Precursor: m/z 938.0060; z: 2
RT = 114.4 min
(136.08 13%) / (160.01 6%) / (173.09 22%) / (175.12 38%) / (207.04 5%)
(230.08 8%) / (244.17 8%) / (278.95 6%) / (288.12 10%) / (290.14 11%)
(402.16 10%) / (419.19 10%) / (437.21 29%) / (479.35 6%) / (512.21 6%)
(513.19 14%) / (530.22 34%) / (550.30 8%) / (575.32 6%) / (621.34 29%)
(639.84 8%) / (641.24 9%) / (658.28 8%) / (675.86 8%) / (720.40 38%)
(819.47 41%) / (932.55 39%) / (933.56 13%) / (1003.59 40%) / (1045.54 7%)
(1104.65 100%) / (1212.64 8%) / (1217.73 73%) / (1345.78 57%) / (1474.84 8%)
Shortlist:
1) TADNQQLTALVVAIFDR (99%)
Mods: none
Elemental formula: C82H135N23O27
Mass error: +4.1 ppm
Share of listed intensity explained: 85%
Taxon: Paracoccus denitrificans
Order taken from the database: T1-A2
Peak annotations:
(136.08 13%) "n/a" / (160.01 6%) "n/a" / (173.09 22%) "b2" / (175.12 38%) "y1" / (207.04 5%) "n/a"
(230.08 8%) "internal-DN" / (244.17 8%) "n/a" / (278.95 6%) "n/a" / (288.12 10%) "b3" / (290.14 11%) "y2"
(402.16 10%) "b4" / (419.19 10%) "n/a" / (437.21 29%) "y3" / (479.35 6%) "n/a" / (512.21 6%) "b5-H2O"
(513.19 14%) "b5-NH3" / (530.22 34%) "b5" / (550.30 8%) "y4" / (575.32 6%) "n/a" / (621.34 29%) "y5"
(639.84 8%) "n/a" / (641.24 9%) "b6-NH3" / (658.28 8%) "b6" / (675.86 8%) "n/a" / (720.40 38%) "y6"
(819.47 41%) "y7" / (932.55 39%) "y8" / (933.56 13%) "n/a" / (1003.59 40%) "y9" / (1045.54 7%) "n/a"
(1104.65 100%) "y10" / (1212.64 8%) "n/a" / (1217.73 73%) "y11" / (1345.78 57%) "y12" / (1474.84 8%) "n/a"

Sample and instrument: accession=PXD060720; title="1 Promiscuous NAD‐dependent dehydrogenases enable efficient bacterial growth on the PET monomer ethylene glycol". The sample comes from Paracoccus denitrificans SD1. Protease for the digest: trypsin. The measurements used Orbitrap Exploris 480 as the mass spectrometer and HCD for fragmentation.